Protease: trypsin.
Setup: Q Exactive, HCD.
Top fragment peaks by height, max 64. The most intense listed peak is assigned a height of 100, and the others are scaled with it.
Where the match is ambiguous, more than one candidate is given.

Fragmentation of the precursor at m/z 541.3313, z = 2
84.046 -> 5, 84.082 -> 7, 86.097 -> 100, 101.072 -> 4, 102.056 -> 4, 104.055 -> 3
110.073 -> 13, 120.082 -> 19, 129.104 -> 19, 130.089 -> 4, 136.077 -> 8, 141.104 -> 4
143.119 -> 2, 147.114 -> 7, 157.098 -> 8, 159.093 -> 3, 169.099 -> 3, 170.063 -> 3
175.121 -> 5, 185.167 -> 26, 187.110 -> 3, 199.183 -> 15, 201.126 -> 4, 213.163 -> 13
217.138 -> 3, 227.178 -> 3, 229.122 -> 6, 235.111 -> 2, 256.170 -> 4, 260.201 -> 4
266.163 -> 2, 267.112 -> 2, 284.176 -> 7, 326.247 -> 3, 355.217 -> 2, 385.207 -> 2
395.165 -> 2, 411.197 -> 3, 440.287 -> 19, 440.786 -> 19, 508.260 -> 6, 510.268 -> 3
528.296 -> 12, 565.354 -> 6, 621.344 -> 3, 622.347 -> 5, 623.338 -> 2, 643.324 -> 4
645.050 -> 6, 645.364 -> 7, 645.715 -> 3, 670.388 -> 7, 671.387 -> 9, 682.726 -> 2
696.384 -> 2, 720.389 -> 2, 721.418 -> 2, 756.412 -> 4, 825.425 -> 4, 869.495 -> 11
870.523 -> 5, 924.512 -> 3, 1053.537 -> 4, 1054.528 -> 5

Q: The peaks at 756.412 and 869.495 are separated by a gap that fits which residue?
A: Gap: 113.083 | Match: leucine or isoleucine (L/I) | Residue mass: 113.084

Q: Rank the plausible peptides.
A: VILIDPFHK
Chance of being right: 99%
Competing matches: none close

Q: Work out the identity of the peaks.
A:
ion	m/z
Imm-K-NH3	84.082
Imm-L/I	86.097
Imm-H	110.073
Imm-F	120.082
y1-H2O	129.104
y1-NH3	130.089
y1	147.114
a2	185.167
internal IL-CO	199.183
internal ID-CO	201.126
b2	213.163
internal IL	227.178
internal ID	229.122
y2-H2O	266.163
y2	284.176
b3	326.247
y4	528.296
y5	643.324
y6	756.412
y7	869.495

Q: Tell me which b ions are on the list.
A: b2 and b3.

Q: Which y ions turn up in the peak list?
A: y1, y2, y4, y5, y6 and y7.

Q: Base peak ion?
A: m/z 86.097 is assigned as Imm-L/I, that is, the immonium ion of leucine or isoleucine.